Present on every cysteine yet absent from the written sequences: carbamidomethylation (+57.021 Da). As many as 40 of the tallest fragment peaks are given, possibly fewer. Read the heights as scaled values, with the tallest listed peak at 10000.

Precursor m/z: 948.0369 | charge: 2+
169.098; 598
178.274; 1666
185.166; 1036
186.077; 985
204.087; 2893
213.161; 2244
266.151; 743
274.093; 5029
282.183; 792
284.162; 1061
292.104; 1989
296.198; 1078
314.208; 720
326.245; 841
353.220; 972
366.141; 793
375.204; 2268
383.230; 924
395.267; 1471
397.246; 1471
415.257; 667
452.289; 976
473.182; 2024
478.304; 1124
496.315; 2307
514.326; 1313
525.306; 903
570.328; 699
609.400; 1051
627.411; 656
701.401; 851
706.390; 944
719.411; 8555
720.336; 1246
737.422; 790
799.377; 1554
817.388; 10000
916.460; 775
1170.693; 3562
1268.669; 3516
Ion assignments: no ion series assigned
Matches: none found
Measured neutral mass: 1894.059 Da

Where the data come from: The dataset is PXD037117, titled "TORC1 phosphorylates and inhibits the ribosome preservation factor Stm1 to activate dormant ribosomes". Species in the dataset: Saccharomyces cerevisiae and Homo sapiens. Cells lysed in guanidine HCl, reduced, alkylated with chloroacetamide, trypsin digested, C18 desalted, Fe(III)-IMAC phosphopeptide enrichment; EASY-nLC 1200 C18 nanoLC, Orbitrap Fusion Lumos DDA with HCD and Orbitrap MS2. The sample: extract: phosphopeptides (Fe(III)-IMAC enrichment). What were the spectra measured on? Orbitrap Fusion Lumos.